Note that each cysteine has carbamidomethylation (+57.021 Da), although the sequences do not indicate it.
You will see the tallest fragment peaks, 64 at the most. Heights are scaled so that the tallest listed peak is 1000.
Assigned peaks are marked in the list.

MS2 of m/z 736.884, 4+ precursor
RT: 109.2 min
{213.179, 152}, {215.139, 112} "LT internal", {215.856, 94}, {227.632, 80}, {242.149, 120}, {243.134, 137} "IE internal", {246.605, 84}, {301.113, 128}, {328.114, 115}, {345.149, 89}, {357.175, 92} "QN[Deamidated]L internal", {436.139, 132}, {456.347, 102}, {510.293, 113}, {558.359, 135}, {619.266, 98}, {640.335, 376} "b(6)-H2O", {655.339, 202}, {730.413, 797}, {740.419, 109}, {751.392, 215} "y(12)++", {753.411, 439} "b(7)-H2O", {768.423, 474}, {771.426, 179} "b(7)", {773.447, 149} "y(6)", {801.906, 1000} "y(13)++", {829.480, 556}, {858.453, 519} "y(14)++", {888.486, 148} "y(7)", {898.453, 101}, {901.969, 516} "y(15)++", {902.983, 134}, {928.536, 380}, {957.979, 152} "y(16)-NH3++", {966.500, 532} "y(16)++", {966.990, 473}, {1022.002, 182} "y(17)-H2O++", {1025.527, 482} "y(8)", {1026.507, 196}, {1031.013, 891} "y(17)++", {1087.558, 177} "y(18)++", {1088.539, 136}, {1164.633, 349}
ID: VTQN[Deamidated]LTLIEESLTSEFIHDIDRELK [about even]; alternatively VTQ[Deamidated]NLTLIEESLTSEFIHDIDRELK [less likely]
Protein's organism: Homo sapiens

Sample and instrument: The sample is from Homo sapiens. Proteolytic enzyme: trypsin. Fragmentation type: HCD.